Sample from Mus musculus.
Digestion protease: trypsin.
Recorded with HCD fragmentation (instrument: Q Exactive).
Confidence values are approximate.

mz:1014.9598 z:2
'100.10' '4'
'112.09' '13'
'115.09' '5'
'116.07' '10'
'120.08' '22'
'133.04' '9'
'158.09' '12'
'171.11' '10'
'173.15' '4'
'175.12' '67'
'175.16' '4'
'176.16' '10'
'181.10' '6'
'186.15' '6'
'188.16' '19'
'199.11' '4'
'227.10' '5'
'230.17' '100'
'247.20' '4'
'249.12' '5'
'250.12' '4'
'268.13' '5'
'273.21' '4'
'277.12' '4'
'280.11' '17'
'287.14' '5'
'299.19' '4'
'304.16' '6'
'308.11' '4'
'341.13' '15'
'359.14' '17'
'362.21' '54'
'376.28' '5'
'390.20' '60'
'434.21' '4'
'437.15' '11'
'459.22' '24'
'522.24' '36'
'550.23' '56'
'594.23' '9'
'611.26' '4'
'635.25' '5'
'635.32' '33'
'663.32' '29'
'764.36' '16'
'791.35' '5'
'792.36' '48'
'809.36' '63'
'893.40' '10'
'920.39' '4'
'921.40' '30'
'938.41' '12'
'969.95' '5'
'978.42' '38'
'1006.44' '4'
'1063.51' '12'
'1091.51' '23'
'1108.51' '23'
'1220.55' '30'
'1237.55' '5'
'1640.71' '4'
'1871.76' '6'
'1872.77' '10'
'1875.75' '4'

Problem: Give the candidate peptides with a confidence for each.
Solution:
- (+229.16)-C(+57.02)C(+57.02)LEEGLEPTC(+57.02)FER (confidence 99%)

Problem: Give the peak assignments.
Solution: 230.17 whole tag | 175.12 y1 | 809.36 y6 | 390.20 b1 | 550.23 b2 | 362.21 a1 | 792.36 b4 | 978.42 b6 | 522.24 a2 | 635.32 a3 | 921.40 b5 | 1220.55 b8 | 663.32 b3 | 1091.51 b7 | 1108.51 y9 | 120.08 imm(F) | 280.11 C(+57.02)F-CO internal | 359.14 PTC(+57.02) internal | 764.36 a4 | 341.13 PTC(+57.02)-H2O internal | 112.09 imm(R-NH3) | 938.41 y7 | 158.09 y1-NH3 | 1063.51 a7 | 437.15 C(+57.02)FE internal | 893.40 a5 | 171.11 GL internal | 594.23 y4-NH3 | 133.04 imm(C(cam)) | 181.10 PT-H2O internal | 304.16 y2 | 1237.55 y10 | 635.25 PTC(+57.02)FE internal | 791.35 y6-H2O | 249.12 FE-CO internal | 287.14 y2-NH3 | 227.10 EP internal | 308.11 C(+57.02)F internal | 611.26 y4 | 1006.44 parent-NH3 2+ | 434.21 y3-NH3 | 199.11 PT internal | 920.39 y7-H2O | 277.12 FE internal

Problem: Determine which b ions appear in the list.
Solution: b1, b2, b3, b4, b5, b6, b7 and b8.

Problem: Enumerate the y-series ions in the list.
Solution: y1, y2, y4, y6, y7, y9 and y10.

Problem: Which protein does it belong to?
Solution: Flavin-containing monooxygenase 1 (Fmo1, P50285), residues 20 to 33.